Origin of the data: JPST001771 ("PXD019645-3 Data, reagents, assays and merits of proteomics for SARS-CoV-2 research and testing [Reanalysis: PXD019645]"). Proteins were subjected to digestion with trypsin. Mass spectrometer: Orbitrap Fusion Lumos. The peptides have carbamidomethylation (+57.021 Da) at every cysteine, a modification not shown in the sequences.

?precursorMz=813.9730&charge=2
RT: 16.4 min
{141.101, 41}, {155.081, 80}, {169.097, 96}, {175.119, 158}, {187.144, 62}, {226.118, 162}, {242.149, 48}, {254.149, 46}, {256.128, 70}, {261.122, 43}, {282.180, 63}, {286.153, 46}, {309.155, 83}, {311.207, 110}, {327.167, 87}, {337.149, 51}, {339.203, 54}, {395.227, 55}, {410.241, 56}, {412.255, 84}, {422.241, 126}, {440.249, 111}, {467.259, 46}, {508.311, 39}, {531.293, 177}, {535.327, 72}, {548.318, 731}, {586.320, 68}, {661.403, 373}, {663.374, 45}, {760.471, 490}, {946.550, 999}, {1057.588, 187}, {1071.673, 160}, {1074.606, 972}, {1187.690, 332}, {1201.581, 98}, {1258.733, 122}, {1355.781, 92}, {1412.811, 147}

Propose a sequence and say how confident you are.
1. LTGPALQWVIPYIR, probability 99%

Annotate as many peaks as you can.
141.10 (int. PA-CO), 155.08 (int. GP), 169.10 (int. PA), 175.12 (y(1)), 187.14 (a(2)), 226.12 (int. GPA), 242.15 (int. LQ), 254.15 (b(3)-H2O), 256.13 (int. TGP), 261.12 (int. PY), 282.18 (int. PAL), 286.15 (int. WV), 327.17 (int. TGPA), 339.20 (int. GPAL), 410.24 (int. PALQ), 412.26 (a(5)), 422.24 (b(5)-H2O), 440.25 (b(5)), 531.29 (y(4)-NH3), 535.33 (b(6)-H2O), 548.32 (y(4)), 661.40 (y(5)), 760.47 (y(6)), 946.55 (y(7)), 1057.59 (y(8)-NH3), 1074.61 (y(8)), 1187.69 (y(9)), 1258.73 (y(10)), 1355.78 (y(11)), 1412.81 (y(12))